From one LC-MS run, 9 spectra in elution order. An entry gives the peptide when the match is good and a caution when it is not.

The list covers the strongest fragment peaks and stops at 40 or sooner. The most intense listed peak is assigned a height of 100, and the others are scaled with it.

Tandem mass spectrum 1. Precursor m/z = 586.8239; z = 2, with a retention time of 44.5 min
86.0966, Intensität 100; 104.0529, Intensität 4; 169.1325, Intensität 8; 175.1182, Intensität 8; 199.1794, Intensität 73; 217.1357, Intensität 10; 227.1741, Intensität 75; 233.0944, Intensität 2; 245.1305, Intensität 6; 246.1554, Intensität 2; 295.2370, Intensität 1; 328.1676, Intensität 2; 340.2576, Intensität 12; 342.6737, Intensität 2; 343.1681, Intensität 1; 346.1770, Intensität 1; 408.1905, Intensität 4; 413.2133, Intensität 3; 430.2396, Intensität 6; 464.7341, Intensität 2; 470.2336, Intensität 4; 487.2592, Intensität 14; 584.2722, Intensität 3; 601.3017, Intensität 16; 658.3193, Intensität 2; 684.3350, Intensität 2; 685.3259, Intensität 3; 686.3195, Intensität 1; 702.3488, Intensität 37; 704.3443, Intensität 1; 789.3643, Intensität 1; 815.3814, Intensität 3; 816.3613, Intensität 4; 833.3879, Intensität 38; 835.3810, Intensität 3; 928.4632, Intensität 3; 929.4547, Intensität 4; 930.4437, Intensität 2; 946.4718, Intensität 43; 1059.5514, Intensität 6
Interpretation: ILLMTNGPSAR
Confidence: very strong, 99%
Mods: none
Molecular formula: C50H89N15O15S
Precursor mass error: -4.3 ppm
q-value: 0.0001
From protein: ABC transporter, ATP-binding protein NrtD (NITMOv2_1273, A0A0K2G9Q5)
Residues: 209-219
Protein's organism: Nitrospira moscoviensis
Observed mass: 1171.633 Da
Stretches of unproven order: P8-S9
Peak identities:
m/z 86.0966: Imm-L/I
m/z 104.0529: Imm-M
m/z 175.1182: y1
m/z 199.1794: a2
m/z 217.1357: int LM-CO
m/z 227.1741: b2
m/z 233.0944: int MT
m/z 245.1305: int LM
m/z 246.1554: y2
m/z 328.1676: int LMT-H2O
m/z 340.2576: b3
m/z 342.6737: y7-H2O++
m/z 343.1681: y7-NH3++
m/z 346.1770: int LMT
m/z 408.1905: y8-H2O++
m/z 413.2133: y4-NH3
m/z 430.2396: y4
m/z 464.7341: y9-H2O++
m/z 470.2336: y5-NH3
m/z 487.2592: y5
m/z 584.2722: y6-NH3
m/z 601.3017: y6
m/z 684.3350: y7-H2O
m/z 685.3259: y7-NH3
m/z 702.3488: y7
m/z 815.3814: y8-H2O
m/z 816.3613: y8-NH3
m/z 833.3879: y8
m/z 928.4632: y9-H2O
m/z 946.4718: y9
m/z 1059.5514: y10

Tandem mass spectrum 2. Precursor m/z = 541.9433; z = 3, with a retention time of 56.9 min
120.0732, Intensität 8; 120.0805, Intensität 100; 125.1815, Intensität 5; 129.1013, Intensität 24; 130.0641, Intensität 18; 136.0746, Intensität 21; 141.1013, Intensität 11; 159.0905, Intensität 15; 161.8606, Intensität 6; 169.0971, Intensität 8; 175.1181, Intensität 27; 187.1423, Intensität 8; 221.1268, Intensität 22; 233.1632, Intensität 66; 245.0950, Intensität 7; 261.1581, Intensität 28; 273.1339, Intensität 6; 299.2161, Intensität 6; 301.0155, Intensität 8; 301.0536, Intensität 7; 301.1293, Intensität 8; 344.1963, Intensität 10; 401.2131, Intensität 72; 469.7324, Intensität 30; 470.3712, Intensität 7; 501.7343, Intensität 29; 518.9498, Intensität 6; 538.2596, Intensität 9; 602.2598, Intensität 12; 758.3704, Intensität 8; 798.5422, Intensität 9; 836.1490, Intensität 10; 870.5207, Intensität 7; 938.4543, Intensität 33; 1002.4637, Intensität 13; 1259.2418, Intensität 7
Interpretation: LFLTFPM[Oxidation]NKDPER
Confidence: strong, 90%
Mods: oxidation on M7
Molecular formula: C74H114N18O21S
Precursor mass error: -2.8 ppm
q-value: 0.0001
From protein: Precorrin-2 C(20)-methyltransferase (cobI, A0A0K2GAM2)
Residues: 63-75
Protein's organism: Nitrospira moscoviensis
Observed mass: 1622.808 Da
Stretches of unproven order: L1-F2, L3-F5, P6-M7, N8-D10, P11-E12
Peak identities:
m/z 120.0805: Imm-F
m/z 175.1181: y1
m/z 233.1632: a2
m/z 245.0950: int PM[Oxidation]
m/z 261.1581: b2
m/z 401.2131: y3
m/z 469.7324: y8-CH4SO++
m/z 501.7343: y8++
m/z 602.2598: int PM[Oxidation]NKD
m/z 758.3704: y6
m/z 1002.4637: y8

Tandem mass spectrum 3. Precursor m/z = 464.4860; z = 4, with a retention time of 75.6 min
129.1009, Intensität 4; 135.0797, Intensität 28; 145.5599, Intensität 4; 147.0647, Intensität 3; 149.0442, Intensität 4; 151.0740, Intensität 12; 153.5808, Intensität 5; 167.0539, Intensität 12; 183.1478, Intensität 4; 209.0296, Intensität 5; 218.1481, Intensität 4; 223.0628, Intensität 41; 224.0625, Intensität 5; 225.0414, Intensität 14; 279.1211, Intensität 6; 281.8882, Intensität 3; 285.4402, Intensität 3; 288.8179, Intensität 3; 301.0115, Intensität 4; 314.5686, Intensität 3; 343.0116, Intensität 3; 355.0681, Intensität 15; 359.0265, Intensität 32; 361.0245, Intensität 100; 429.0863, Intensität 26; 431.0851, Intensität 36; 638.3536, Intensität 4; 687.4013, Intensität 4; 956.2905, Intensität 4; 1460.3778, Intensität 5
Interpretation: KDVDSAYM[Oxidation]NKVELQAK
Confidence: weak, 60%
Observed mass: 1853.915 Da
Peak identities:
m/z 129.1009: y1-H2O
m/z 218.1481: y2
m/z 687.4013: y6

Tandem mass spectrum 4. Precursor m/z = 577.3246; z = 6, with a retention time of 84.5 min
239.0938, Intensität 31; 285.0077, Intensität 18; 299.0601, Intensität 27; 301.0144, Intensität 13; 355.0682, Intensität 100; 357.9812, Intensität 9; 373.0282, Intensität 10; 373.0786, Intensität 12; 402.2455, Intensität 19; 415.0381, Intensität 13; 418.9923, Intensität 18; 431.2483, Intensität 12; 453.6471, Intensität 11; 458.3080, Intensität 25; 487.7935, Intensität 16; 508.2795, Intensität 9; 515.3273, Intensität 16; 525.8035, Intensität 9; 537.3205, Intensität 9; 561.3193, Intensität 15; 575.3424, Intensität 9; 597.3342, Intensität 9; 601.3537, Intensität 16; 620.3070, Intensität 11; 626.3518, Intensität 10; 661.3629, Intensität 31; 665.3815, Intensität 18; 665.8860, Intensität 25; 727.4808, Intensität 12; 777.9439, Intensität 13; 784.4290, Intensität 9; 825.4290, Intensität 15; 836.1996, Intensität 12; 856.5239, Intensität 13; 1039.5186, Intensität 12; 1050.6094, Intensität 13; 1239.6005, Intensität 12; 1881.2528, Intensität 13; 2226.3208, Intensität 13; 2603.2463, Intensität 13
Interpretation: SAQKPHVIIVAGAGPAGLAAAGSLAEAGHEVIILNR
Confidence: strong, 90%
Mods: none
Molecular formula: C153H256N46O45
Precursor mass error: -3.4 ppm
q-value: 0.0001
From protein: Putative Ferredoxin-NADP(+) reductase (NITMOv2_2087, A0A0K2GCC5)
Residues: 2-37
Protein's organism: Nitrospira moscoviensis
Observed mass: 3457.904 Da
Stretches of unproven order: S1-I8, A11-G12, A13-G14, P15-G17, L18-L24, A25-E26, G28-H29, V31-I32, L34-R36
Peak identities:
m/z 402.2455: y3
m/z 431.2483: b8++
m/z 487.7935: b9++
m/z 515.3273: y4
m/z 525.8035: y9++
m/z 537.3205: b10++
m/z 561.3193: y10++
m/z 601.3537: b12++
m/z 661.3629: y12++
m/z 665.3815: b14++
m/z 665.8860: b14++ 13C
m/z 727.4808: y6
m/z 777.9439: b17++
m/z 856.5239: y7
m/z 1050.6094: y9

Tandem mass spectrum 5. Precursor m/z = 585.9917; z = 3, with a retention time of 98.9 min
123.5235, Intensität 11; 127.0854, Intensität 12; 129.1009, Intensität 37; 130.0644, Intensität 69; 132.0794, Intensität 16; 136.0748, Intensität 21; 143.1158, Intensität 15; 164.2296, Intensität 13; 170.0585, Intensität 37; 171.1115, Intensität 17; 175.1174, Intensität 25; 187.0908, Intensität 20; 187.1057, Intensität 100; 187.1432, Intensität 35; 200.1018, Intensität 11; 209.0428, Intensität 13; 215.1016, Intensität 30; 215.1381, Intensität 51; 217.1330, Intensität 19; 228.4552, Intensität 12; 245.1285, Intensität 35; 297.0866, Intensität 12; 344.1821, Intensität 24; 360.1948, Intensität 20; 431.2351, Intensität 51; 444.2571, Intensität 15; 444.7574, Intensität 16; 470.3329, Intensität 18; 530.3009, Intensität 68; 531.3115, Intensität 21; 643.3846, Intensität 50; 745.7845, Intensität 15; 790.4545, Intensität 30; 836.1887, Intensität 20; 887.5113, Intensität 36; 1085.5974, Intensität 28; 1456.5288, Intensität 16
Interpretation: DVTLELPTPFIVAQGR
Confidence: very strong, 99%
Mods: none
Molecular formula: C80H130N20O24
Precursor mass error: -1.9 ppm
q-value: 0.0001
From protein: Cobalt-precorrin-8X methylmutase (cbiC, A0A0K2GAX8)
Residues: 178-193
Protein's organism: Nitrospira moscoviensis
Observed mass: 1754.953 Da
Stretches of unproven order: D1-V2, T3-L6, P7-T8, Q14-G15
Peak identities:
m/z 143.1158: int VA-CO
m/z 171.1115: int VA
m/z 175.1174: y1
m/z 187.1057: a2
m/z 187.1432: int TL-CO
m/z 200.1018: int AQ
m/z 215.1016: b2
m/z 215.1381: int TL
m/z 217.1330: int PF-CO
m/z 245.1285: int PF
m/z 344.1821: int TLE
m/z 360.1948: y3
m/z 431.2351: y4
m/z 444.2571: y8++
m/z 444.7574: y8++ 13C
m/z 530.3009: y5
m/z 643.3846: y6
m/z 790.4545: y7
m/z 887.5113: y8
m/z 1085.5974: y10

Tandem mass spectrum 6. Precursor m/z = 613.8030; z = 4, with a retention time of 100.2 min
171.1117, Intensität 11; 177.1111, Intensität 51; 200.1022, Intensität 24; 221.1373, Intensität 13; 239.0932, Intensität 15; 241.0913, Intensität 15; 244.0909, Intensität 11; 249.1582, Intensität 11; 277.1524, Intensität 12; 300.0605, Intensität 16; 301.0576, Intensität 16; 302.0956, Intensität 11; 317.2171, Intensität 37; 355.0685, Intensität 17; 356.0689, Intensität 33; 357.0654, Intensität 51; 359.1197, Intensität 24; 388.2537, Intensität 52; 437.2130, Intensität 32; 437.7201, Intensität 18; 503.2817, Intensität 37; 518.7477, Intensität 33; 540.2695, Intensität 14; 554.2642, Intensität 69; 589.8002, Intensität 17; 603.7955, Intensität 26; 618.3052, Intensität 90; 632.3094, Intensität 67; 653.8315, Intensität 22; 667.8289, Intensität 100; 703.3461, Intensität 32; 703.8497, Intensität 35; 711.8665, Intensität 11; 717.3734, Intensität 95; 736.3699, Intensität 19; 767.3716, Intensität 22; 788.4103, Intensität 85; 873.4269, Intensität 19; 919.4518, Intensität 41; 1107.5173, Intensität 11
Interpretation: KMDTFIHYAVGAAQMAVDDAGLK
Confidence: very strong, 99%
Mods: none
Molecular formula: C108H170N28O33S2
Precursor mass error: -4.0 ppm
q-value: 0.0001
From protein: 3-oxoacyl-[acyl-carrier-protein] synthase 2 (fabF, A0A0K2G906)
Residues: 73-95
Protein's organism: Nitrospira moscoviensis
Observed mass: 2451.183 Da
Stretches of unproven order: K1-I6, G21-K23
Peak identities:
m/z 171.1117: int AV
m/z 200.1022: int AQ
m/z 244.0909: int DAG
m/z 302.0956: int DDA
m/z 317.2171: y3
m/z 359.1197: int DDAG
m/z 388.2537: y4
m/z 437.2130: b7++
m/z 503.2817: y5
m/z 518.7477: b8++
m/z 554.2642: b9++
m/z 603.7955: b10++
m/z 618.3052: y6
m/z 632.3094: b11++
m/z 667.8289: b12++
m/z 703.3461: b13++
m/z 703.8497: b13++ 13C
m/z 717.3734: y7
m/z 736.3699: b6
m/z 767.3716: b14++
m/z 788.4103: y8
m/z 873.4269: b7
m/z 919.4518: y9
m/z 1107.5173: b9

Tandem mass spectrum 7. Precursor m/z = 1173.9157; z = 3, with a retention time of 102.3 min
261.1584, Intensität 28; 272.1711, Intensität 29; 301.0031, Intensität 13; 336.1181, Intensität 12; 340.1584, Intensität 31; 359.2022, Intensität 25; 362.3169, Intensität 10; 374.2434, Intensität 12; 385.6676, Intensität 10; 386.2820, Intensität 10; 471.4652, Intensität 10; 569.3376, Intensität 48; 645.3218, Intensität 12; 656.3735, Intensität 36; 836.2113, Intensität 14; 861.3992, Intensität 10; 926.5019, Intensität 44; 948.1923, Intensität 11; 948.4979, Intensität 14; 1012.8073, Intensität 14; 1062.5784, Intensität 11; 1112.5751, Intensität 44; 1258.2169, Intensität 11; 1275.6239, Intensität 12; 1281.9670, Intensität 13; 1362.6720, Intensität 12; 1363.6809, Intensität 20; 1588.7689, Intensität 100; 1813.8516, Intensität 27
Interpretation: FLLASTSEVYGDPLVNPQPESYWGNVSPISPR
Confidence: strong, 90%
Mods: none
Molecular formula: C161H239N39O50
Precursor mass error: -3.0 ppm
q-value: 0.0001
From protein: UDP-glucuronate decarboxylase (Uxs, A0A0K2GFL2)
Residues: 111-142
Protein's organism: Nitrospira moscoviensis
Observed mass: 3518.725 Da
Stretches of unproven order: F1-L2, A4-V9, Y10-Q18, P19-E20, S21-Y22, G24-V26, P28-I29, P31-R32
Peak identities:
m/z 261.1584: b2
m/z 272.1711: y2
m/z 336.1181: int YGD
m/z 340.1584: int NPQ
m/z 359.2022: y3
m/z 374.2434: b3
m/z 569.3376: y5
m/z 656.3735: y6
m/z 926.5019: y9
m/z 948.4979: b9
m/z 1112.5751: y10
m/z 1362.6720: y12
m/z 1363.6809: y12 13C
m/z 1588.7689: y14

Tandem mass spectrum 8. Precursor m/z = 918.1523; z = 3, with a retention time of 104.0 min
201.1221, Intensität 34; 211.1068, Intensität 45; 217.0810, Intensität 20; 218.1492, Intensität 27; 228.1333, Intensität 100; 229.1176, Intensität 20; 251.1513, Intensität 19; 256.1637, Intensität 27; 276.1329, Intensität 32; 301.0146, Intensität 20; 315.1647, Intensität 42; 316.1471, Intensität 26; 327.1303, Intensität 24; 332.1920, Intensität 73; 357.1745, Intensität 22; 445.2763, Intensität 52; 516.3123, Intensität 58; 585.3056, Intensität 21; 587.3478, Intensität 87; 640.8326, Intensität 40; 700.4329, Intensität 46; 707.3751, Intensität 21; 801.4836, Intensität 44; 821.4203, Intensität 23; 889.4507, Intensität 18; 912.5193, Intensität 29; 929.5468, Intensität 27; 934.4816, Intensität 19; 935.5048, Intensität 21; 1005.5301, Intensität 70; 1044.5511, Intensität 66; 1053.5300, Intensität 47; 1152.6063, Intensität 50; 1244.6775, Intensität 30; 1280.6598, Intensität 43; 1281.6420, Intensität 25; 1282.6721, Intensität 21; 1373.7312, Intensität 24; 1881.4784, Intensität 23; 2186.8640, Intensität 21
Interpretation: VQEDLVHLAFQVESLDQTIAALNAK
Confidence: very strong, 99%
Mods: none
Molecular formula: C122H198N32O40
Precursor mass error: -3.4 ppm
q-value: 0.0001
From protein: Putative lactoylglutathione lyase (NITMOv2_0524, A0A0K2G7Q7)
Residues: 78-102
Protein's organism: Nitrospira moscoviensis
Observed mass: 2751.435 Da
Stretches of unproven order: V1-Q2, D4-H7, S14-L15, A24-K25
Peak identities:
m/z 201.1221: y2-NH3
m/z 211.1068: b2-NH3
m/z 217.0810: int ES
m/z 218.1492: y2
m/z 228.1333: b2
m/z 229.1176: int DL
m/z 251.1513: int HL
m/z 256.1637: int IAA
m/z 276.1329: int FQ
m/z 315.1647: y3-NH3
m/z 316.1471: int VES
m/z 332.1920: y3
m/z 357.1745: b3
m/z 445.2763: y4
m/z 516.3123: y5
m/z 587.3478: y6
m/z 640.8326: b11++
m/z 700.4329: y7
m/z 801.4836: y8
m/z 821.4203: b7
m/z 912.5193: y9-NH3
m/z 929.5468: y9
m/z 934.4816: b8
m/z 1005.5301: b9
m/z 1044.5511: y10
m/z 1152.6063: b10
m/z 1244.6775: y12
m/z 1280.6598: b11
m/z 1373.7312: y13

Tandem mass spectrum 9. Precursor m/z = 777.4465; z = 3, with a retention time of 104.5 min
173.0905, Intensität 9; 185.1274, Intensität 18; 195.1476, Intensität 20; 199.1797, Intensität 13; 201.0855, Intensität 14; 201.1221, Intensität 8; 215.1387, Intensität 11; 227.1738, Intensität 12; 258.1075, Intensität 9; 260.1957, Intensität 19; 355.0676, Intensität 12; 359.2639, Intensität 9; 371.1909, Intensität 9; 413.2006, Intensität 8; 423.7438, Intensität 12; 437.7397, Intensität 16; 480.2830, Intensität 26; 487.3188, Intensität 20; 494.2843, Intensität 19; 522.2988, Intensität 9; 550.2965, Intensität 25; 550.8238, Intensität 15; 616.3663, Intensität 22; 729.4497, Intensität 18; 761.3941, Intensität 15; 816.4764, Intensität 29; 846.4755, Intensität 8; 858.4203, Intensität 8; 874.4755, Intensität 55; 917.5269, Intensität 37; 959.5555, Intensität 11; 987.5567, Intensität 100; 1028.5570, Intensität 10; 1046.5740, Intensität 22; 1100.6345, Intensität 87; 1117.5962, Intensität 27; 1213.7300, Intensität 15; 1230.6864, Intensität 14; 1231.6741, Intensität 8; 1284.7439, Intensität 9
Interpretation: LGIEHPNLLILAETSLEQVLK
Confidence: very strong, 99%
Mods: none
Molecular formula: C106H180N26O32
Precursor mass error: -3.4 ppm
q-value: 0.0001
From protein: DNA repair protein RadA (radA, A0A0K2GBC9)
Residues: 137-157
Protein's organism: Nitrospira moscoviensis
Observed mass: 2329.318 Da
Stretches of unproven order: L1-E4, P6-N7, L20-K21
Peak identities:
m/z 173.0905: int AE-CO
m/z 185.1274: int LA
m/z 199.1797: int LL-CO
m/z 201.0855: int AE
m/z 201.1221: int SL
m/z 227.1738: int LL
m/z 258.1075: int EQ
m/z 260.1957: y2
m/z 359.2639: y3
m/z 371.1909: int LEQ
m/z 437.7397: b8++
m/z 487.3188: y4
m/z 494.2843: b9++
m/z 522.2988: a5
m/z 550.2965: b5
m/z 550.8238: b10++
m/z 616.3663: y5
m/z 729.4497: y6
m/z 761.3941: b7
m/z 816.4764: y7
m/z 846.4755: a8
m/z 874.4755: b8
m/z 917.5269: y8
m/z 959.5555: y17++
m/z 987.5567: b9
m/z 1028.5570: y9-H2O
m/z 1046.5740: y9
m/z 1100.6345: b10
m/z 1117.5962: y10
m/z 1213.7300: b11
m/z 1230.6864: y11
m/z 1284.7439: b12

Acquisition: Source organism: Nitrospira moscoviensis. Sample details: run type: fraction series; strain: M-1; genome: NZ_CP011801.1; material: cells; medium: NOB mineral salts medium with nitrite; setting: membrane bioreactor, steady state; extract: soluble protein fraction, high pH reversed-phase fractionated; fraction: high pH fraction 7. Protein digestion was performed with trypsin. Instrument = Q Exactive.